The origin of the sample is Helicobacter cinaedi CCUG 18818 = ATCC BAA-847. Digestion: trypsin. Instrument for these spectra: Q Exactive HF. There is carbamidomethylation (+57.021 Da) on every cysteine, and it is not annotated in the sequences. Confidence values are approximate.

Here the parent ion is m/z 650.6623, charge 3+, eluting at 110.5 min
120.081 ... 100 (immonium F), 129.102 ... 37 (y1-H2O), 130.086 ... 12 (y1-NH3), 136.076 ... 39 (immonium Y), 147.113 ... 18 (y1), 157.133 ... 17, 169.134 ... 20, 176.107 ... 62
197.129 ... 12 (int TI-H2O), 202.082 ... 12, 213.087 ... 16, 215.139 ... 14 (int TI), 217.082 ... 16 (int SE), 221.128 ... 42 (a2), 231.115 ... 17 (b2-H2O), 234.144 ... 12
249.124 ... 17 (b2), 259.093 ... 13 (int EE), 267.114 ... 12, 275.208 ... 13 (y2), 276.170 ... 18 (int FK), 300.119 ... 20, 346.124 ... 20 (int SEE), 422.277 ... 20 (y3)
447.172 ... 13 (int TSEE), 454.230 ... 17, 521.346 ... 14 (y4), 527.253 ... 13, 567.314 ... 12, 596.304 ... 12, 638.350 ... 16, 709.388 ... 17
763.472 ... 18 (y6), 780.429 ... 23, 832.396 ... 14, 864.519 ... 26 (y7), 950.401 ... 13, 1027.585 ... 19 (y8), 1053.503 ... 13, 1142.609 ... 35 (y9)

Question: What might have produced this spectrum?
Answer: FTTSEEIDYTIEVFKK
Assignment confidence: 99%